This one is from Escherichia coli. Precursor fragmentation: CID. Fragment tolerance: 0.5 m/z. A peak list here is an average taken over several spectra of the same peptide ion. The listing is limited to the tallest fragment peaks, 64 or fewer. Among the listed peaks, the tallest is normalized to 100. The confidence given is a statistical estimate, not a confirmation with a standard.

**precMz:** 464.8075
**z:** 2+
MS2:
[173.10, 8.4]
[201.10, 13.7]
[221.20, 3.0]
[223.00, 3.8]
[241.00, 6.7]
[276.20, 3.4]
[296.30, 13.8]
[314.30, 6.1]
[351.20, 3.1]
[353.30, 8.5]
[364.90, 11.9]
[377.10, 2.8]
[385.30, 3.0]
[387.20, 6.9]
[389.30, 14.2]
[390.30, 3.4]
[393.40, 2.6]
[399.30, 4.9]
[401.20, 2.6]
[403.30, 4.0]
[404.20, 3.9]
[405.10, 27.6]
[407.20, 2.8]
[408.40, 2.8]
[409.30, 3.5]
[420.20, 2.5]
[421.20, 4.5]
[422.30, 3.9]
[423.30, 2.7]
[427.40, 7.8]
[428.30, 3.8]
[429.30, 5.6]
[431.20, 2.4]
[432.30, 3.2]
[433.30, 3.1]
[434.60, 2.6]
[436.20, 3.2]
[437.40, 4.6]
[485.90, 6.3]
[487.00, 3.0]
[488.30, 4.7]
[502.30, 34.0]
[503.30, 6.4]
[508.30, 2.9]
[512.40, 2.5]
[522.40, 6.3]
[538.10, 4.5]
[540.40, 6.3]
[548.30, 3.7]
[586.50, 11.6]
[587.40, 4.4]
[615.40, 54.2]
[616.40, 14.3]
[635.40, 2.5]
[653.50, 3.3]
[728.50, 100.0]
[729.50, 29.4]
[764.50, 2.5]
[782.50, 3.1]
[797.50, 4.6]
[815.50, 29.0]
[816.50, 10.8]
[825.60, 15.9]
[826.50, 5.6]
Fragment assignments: 173.10 a2; 201.10 b2; 276.20 y2; 296.30 b3-H2O; 314.30 b3; 364.90 y6(2+); 389.30 y3; 390.30 y3 isotope; 409.30 b4-H2O; 427.40 b4; 502.30 y4; 503.30 y4 isotope; 512.40 a5; 522.40 b5-H2O; 540.40 b5; 615.40 y5; 616.40 y5 isotope; 635.40 b6-H2O; 653.50 b6; 728.50 y6; 729.50 y6 isotope; 764.50 b7-H2O; 782.50 b7; 797.50 y7-H2O; 815.50 y7; 816.50 y7 isotope
Candidate sequences:
* LSILLLEK | 0.99
Mods: none
Molecular formula: C44H81N9O12
Calculated monoisotopic mass: 927.6005 Da
Protein: Uncharacterized GST-like protein YibF (yibF, P0ACA1)
Protein positions: 15-22
Taxon: Escherichia coli